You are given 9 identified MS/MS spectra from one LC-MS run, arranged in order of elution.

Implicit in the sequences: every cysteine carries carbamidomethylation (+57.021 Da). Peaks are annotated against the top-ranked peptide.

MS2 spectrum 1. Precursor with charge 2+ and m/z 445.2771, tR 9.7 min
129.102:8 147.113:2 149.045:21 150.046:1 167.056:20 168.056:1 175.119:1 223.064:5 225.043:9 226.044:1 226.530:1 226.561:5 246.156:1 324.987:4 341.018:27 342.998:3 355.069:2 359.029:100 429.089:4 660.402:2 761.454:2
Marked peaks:
- y1, 147.113
- y6, 660.402
- y7, 761.454
- y1-H2O, 129.102
Hits:
1. KTGLSQKK	90%
Modified residues: none

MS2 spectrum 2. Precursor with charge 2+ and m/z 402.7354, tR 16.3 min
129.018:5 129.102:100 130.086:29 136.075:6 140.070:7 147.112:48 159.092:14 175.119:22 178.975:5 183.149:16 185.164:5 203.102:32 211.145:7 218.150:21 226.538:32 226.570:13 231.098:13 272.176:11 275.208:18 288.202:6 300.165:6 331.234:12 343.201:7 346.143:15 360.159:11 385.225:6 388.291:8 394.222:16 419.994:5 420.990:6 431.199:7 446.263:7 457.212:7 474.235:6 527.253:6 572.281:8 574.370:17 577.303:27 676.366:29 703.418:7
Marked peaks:
- y1, 147.112
- y2, 218.150
- y3, 331.234
- y4, 446.263
- y5, 577.303
- y6, 676.366
- b4, 474.235
- y1-H2O, 129.102
- y1-NH3, 130.086
- b2-NH3, 211.145
- b4-NH3, 457.212
- precursor-NH3++, 394.222
- internal VMD, 346.143
- internal MDL, 360.159
Hits:
1. KVMDLAK	99%
Modified residues: none

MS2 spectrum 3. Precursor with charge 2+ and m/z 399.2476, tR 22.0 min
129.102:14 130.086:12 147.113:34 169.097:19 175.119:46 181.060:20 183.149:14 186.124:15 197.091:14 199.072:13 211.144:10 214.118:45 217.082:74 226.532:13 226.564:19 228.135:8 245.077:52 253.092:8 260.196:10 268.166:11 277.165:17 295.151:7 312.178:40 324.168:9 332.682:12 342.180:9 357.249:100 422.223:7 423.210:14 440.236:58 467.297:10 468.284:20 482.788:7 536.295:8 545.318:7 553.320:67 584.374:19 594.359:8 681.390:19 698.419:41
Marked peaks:
- y1, 147.113
- y2, 260.196
- y3, 357.249
- y5, 584.374
- y6, 698.419
- b2, 214.118
- y1-H2O, 129.102
- y1-NH3, 130.086
- y4-H2O, 467.297
- y4-NH3, 468.284
- y6-NH3, 681.390
- b2-NH3, 197.091
- a2, 186.124
Hits:
1. VNVQPLK	99%
Modified residues: none

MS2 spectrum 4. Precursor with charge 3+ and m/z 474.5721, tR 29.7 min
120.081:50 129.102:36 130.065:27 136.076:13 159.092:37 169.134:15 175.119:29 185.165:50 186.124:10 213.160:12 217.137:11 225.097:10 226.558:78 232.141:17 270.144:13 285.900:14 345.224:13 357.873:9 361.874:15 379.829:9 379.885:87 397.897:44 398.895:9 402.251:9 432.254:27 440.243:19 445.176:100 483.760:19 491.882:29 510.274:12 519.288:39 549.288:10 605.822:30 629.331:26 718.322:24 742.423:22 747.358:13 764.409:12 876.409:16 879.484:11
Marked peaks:
- y1, 175.119
- y2, 232.141
- y4, 402.251
- y7, 747.358
- y8, 876.409
- imm F, 120.081
Hits:
1. FNVGKESEELGGR	90%
Modified residues: none

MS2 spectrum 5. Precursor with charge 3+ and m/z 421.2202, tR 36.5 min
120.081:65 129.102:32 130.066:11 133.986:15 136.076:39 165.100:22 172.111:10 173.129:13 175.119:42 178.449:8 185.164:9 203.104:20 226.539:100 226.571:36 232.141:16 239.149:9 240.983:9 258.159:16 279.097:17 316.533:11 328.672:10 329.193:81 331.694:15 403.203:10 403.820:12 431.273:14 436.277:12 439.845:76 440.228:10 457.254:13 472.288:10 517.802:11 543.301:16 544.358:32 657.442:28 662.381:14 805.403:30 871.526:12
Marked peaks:
- y1, 175.119
- y2, 232.141
- y3, 329.193
- y3++, 165.100
- y4, 457.254
- b4, 543.301
- b6, 805.403
- b6++, 403.203
- y4-NH3, 440.228
- b2-NH3, 239.149
- b2-NH3++, 120.081
Hits:
1. VRTWFDQPGR	98%
Modified residues: none

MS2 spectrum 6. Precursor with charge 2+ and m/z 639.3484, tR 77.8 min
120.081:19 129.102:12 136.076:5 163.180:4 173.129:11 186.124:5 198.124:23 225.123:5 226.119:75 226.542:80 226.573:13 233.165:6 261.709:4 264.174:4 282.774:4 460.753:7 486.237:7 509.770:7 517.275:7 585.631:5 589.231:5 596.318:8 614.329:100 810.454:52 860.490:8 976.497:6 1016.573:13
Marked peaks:
- y4, 517.275
- y5, 614.329
- y7, 810.454
- y1-H2O, 129.102
- y5-H2O, 596.318
- y8-H2O++, 460.753
- y9-NH3++, 509.770
- b2-H2O, 225.123
Hits:
1. [+42.0106]-SLPQPVPPSWK	90%
Modified residues: acetylation on the N-terminus

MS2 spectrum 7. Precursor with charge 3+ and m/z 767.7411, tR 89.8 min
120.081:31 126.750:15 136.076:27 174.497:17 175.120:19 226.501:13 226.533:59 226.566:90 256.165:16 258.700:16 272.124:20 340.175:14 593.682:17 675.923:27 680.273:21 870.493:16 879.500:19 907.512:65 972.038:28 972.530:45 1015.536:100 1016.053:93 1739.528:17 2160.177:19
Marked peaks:
- y1, 175.120
- y11++, 675.923
- y15++, 907.512
- y16++, 972.038
- y17++, 1015.536
- b3, 272.124
- y14-NH3++, 870.493
- imm Y, 136.076
Hits:
1. DGVSEGQYDLVLREELPLIR	90%
Modified residues: none

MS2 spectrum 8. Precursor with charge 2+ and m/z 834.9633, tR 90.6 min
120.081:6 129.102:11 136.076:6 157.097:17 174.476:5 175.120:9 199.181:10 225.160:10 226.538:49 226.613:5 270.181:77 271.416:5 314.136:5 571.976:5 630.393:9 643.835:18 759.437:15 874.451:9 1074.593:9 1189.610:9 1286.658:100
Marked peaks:
- y1, 175.120
- y6, 630.393
- y7, 759.437
- y10, 1074.593
- y11, 1189.610
- y12, 1286.658
- y12++, 643.835
- b2, 157.097
- b3, 270.181
- a2, 129.102
- internal PDT, 314.136
Hits:
1. GVLIPDTVDEAITGLR	99%
Modified residues: none

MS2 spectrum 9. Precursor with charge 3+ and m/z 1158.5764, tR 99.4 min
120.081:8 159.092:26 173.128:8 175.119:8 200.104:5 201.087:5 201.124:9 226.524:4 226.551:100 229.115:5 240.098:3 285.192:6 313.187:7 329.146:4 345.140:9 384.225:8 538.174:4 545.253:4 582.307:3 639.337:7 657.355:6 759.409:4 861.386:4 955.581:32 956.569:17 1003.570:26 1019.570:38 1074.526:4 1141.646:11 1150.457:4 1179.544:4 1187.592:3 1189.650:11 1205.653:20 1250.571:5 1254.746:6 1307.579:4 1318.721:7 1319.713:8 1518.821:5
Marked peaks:
- y1, 175.119
- y4, 582.307
- y8, 1019.570
- y9, 1205.653
- y10, 1318.721
- y12++, 759.409
- b3, 200.104
- b4, 313.187
- b5, 384.225
- b8, 657.355
- b12, 1179.544
- b13, 1250.571
- y9-CH4SO, 1141.646
- b8-H2O, 639.337
- a4, 285.192
- internal AEQ, 329.146
- imm F, 120.081
- imm W, 159.092
- y10 13C, 1319.713
Hits:
1. AGAIASSVYEETAMDLFAEQALWPNIIM[+15.9949]LFR	90%
Modified residues: oxidation on M28

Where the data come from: The biological material was derived from Fomitopsis pinicola. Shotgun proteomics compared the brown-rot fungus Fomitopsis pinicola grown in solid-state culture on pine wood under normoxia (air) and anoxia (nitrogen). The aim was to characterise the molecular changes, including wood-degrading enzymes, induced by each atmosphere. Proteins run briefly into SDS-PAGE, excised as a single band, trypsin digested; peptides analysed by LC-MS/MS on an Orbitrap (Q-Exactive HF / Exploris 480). The enzyme used for digestion was trypsin. MS/MS acquired on Orbitrap Exploris 480.